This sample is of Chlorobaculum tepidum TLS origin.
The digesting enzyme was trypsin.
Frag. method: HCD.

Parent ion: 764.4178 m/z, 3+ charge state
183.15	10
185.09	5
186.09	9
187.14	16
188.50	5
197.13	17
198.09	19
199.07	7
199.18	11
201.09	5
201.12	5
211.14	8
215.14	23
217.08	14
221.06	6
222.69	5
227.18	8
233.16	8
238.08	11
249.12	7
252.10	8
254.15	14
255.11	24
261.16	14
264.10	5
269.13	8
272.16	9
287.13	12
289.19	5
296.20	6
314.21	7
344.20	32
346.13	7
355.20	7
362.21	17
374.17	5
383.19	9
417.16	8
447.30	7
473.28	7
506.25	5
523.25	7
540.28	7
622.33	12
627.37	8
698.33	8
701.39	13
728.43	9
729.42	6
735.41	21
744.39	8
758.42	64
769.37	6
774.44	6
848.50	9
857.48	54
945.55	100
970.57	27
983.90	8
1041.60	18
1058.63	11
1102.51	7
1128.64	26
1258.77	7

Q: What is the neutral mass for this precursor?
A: 2290.232 Da, calculated as (m/z − 1.00728) × 3.

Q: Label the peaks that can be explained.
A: 622.33 -> y5, 735.41 -> y6 +I, 848.50 -> y7 +I, 945.55 -> y8 +P, 473.28 -> y8++, 1058.63 -> y9 +L, 1258.77 -> y11 +SL, 217.08 -> b2 +TD, 346.13 -> b3 +E, 417.16 -> b4 +A, 698.33 -> b7 +PAL, 769.37 -> b8 +A, 1041.60 -> y9-NH3, 199.07 -> b2-H2O, 1102.51 -> b11-H2O, 758.42 -> parent-H2O+++, 296.20 -> int SLL-H2O, 314.21 -> int SLL

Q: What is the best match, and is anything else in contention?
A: TDEAPALATYSLLPIIQAFTR, firm